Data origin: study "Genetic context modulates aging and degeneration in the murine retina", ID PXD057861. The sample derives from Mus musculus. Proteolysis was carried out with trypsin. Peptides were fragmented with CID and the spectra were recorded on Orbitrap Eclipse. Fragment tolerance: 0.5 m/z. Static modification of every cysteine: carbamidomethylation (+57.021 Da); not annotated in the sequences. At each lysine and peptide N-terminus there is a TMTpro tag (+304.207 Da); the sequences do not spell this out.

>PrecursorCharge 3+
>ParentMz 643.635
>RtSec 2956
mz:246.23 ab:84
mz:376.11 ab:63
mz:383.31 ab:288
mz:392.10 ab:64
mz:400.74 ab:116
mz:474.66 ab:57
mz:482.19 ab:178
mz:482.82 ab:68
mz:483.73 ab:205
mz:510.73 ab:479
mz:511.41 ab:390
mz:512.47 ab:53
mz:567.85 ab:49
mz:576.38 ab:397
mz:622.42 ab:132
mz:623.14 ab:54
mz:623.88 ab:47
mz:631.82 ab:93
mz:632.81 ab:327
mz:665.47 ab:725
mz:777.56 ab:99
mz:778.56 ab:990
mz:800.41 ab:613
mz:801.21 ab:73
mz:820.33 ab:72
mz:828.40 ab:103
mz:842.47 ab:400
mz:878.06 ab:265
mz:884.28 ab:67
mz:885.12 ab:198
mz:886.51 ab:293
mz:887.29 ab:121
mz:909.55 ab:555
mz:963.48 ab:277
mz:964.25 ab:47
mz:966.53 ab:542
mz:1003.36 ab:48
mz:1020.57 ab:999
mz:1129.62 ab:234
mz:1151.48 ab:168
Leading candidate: ASSDLMGYCEQHAR, very strong
Mods: only the fixed ones; Chemical formula: C73[13C]7H126N22[15N]2O27S2; Calculated monoisotopic mass: 1927.8841 Da; Matched intensity: 85%; Protein: Guanine nucleotide-binding protein G(I)/G(S)/G(O) subunit gamma-7 (Gng7, Q61016); Protein's organism: Mus musculus; Order taken from the database: S2-D4, C9-E10
Peak identities: 246.23 y2+; 383.31 y3+; 400.74 y6++; 482.19 y7++; 483.73 b7++ or y12-H2O+++; 510.73 y8++; 511.41 y4+; 512.47 y4+ iso1; 576.38 y9++; 622.42 y5-H2O+; 623.88 y10-H2O++; 632.81 y10++; 665.47 b4+; 777.56 y13++; 778.56 b5+; 800.41 y6+; 842.47 b12++; 878.06 b13++; 909.55 b6+; 963.48 y7+; 966.53 b7+; 1020.57 y8+; 1129.62 b8+; 1151.48 y9+